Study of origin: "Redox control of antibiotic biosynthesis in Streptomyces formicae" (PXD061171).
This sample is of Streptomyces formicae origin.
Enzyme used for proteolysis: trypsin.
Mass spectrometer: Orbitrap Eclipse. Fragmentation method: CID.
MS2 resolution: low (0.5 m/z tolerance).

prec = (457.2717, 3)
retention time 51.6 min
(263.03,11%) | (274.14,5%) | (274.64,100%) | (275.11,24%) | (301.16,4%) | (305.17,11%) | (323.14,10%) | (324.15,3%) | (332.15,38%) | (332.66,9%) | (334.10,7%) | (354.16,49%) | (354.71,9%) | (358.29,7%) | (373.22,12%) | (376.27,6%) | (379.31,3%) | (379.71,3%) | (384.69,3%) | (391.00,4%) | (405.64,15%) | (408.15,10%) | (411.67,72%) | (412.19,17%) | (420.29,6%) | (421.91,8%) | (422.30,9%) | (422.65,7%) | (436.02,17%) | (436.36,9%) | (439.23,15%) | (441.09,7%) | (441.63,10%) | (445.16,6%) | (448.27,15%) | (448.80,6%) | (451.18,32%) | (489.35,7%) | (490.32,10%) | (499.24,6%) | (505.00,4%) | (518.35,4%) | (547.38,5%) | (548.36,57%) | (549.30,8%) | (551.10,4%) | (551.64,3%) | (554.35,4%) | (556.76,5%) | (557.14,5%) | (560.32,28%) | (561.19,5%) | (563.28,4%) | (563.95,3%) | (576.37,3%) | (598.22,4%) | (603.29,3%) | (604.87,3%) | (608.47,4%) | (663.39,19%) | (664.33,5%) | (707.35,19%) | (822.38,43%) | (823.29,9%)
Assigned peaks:
* 274.64 = y2(2+)
* 332.15 = y3(2+)
* 354.16 = b4(2+)
* 376.27 = b1
* 405.64 = y4(2+)
* 411.67 = b5(2+)
* 441.63 = y5(2+)
* 489.35 = b2
* 548.36 = y2
* 549.30 = y2 13C
* 560.32 = b3
* 561.19 = b3 13C
* 663.39 = y3
* 664.33 = y3 13C
* 707.35 = b4
* 822.38 = b5
* 823.29 = b5 13C
Suggested sequence: (tmtpro)-ALAM(ox)DPK(tmtpro)
Assignment confidence: 99%
Other contenders: n/a
Modified residues: a TMTpro tag on the N-terminus, oxidation on M4 and a TMTpro tag on K7; Formula: C48[13C]14H106N10[15N]4O17S; Calculated monoisotopic mass: 1368.7932 Da; Bond coverage: 5 of 6; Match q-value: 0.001; Observed mass: 1368.793 Da; Order taken from the database: P6-K7